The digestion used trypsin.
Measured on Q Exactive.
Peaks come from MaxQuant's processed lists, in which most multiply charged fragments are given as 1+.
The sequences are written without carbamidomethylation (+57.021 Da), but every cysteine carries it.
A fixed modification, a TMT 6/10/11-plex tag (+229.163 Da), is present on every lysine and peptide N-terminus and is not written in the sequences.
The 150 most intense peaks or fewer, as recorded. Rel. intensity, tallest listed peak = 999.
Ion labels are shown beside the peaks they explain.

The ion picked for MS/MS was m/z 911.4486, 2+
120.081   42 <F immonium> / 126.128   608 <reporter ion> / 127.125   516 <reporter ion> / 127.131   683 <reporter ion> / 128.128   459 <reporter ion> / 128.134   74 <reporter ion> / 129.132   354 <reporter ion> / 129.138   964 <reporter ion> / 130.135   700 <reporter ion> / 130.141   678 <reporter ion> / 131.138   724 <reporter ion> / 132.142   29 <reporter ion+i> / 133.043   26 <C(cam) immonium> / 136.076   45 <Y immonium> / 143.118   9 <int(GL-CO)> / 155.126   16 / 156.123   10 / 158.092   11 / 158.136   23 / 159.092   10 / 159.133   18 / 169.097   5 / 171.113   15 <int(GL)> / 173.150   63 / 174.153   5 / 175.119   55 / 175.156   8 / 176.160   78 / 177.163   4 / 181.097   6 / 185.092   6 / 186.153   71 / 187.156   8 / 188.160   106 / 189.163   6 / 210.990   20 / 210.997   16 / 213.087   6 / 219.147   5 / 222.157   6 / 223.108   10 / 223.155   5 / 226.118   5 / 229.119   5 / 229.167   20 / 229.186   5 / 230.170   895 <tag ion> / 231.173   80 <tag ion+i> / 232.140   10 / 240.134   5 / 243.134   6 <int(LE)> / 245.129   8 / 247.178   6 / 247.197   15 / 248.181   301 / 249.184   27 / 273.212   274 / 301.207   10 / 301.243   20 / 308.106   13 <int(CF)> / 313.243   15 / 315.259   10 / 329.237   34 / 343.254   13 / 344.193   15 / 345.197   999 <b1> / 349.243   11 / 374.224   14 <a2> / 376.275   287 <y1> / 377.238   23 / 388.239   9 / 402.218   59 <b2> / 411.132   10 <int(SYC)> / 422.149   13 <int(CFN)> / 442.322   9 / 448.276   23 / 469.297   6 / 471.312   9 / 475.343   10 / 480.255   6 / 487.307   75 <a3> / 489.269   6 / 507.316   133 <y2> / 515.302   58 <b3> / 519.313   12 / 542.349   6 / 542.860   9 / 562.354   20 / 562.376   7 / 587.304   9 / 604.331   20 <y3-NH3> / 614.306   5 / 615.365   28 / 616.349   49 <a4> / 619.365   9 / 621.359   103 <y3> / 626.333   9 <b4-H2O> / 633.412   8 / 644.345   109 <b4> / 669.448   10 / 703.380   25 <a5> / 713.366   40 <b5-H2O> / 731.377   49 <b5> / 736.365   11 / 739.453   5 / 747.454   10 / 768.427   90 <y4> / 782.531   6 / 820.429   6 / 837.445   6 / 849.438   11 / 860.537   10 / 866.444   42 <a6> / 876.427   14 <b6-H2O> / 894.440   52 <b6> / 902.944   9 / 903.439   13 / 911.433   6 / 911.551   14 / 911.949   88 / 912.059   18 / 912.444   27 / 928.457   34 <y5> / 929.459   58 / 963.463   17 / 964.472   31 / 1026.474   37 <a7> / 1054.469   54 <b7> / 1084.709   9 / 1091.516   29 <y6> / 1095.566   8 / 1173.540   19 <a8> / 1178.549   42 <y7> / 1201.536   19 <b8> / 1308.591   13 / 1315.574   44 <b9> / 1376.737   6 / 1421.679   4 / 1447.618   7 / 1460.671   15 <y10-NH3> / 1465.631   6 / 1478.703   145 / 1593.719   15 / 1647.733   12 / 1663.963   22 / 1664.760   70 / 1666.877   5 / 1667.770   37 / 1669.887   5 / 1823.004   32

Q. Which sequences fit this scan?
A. N[+0.9840]GLESYCFNMK, 99%

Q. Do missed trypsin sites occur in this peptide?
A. No.